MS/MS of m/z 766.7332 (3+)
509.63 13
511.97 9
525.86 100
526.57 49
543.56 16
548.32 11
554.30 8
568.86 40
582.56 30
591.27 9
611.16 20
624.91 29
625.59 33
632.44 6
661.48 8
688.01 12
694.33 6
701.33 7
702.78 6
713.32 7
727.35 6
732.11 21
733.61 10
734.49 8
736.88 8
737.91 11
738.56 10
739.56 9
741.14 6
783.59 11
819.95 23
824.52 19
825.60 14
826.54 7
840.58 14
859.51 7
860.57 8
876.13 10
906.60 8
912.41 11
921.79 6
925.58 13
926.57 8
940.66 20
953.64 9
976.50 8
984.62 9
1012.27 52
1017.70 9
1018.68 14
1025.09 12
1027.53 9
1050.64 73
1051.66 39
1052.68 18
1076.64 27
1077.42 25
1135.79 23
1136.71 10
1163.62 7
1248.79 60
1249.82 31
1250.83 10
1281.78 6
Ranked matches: {"LYAEERYPILPEYLQC[Propionamide]VK": "70%"}
Observed mass: 2297.178 Da
Peak identities: [(511.97, "b8++"), (525.86, "y8++"), (548.32, "y4"), (582.56, "y9++"), (624.91, "b10++"), (661.48, "y5"), (737.91, "b12++"), (824.52, "y6"), (876.13, "b14++"), (925.58, "b7"), (926.57, "b7 isotope"), (953.64, "y7"), (976.50, "y15++"), (1050.64, "y8"), (1051.66, "y8 isotope"), (1076.64, "b17++"), (1135.79, "b9"), (1136.71, "b9 isotope"), (1163.62, "y9"), (1248.79, "b10"), (1249.82, "b10 isotope")]

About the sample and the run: Sampled organism(s): Gallus gallus. The study asks how the proteome of the hen egg vitelline membrane changes during 28 days of egg storage at 4 °C and at 20 °C. Membranes from freshly laid eggs and from stored eggs were pooled (six pools of four eggs per condition) and analysed by label-free GeLC-MS/MS in technical triplicate. Proteins were proteolysed with trypsin. MS used: LTQ Orbitrap Velos. Fragment m/z values are accurate only to about 0.5.